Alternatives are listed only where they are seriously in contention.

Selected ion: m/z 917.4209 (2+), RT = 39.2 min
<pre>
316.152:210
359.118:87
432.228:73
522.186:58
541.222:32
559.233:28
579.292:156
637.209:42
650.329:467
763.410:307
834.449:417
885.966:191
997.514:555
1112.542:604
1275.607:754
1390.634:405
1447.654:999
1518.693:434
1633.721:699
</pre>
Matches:
1) SIDAGDYDYAIAFQER (very strong)
Mods: none | Theoretical neutral mass: 1832.8217 Da | Error: +3.0 ppm | Share of listed intensity explained: 94% | Cleavages seen: 11 of 15 | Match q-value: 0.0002 | Order not shown by the fragments: S1-I2, F13-R16
Ions assigned:
<pre>
316.152:210 b(3)
359.118:87 DAGD internal
432.228:73 unassigned
522.186:58 unassigned
541.222:32 unassigned
559.233:28 b(6)
579.292:156 y(4)
637.209:42 unassigned
650.329:467 y(5)
763.410:307 y(6)
834.449:417 y(7)
885.966:191 unassigned
997.514:555 y(8)
1112.542:604 y(9)
1275.607:754 y(10)
1390.634:405 y(11)
1447.654:999 y(12)
1518.693:434 y(13)
1633.721:699 y(14)
</pre>

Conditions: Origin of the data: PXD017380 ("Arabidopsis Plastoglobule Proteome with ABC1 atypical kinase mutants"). Taxonomy: Arabidopsis thaliana. Conditions of this sample: strain: Col-0; time: 2.5 weeks growth; medium: soil, 16 hour photoperiod. Enzymatic digestion was performed using trypsin. Data were collected on Q Exactive.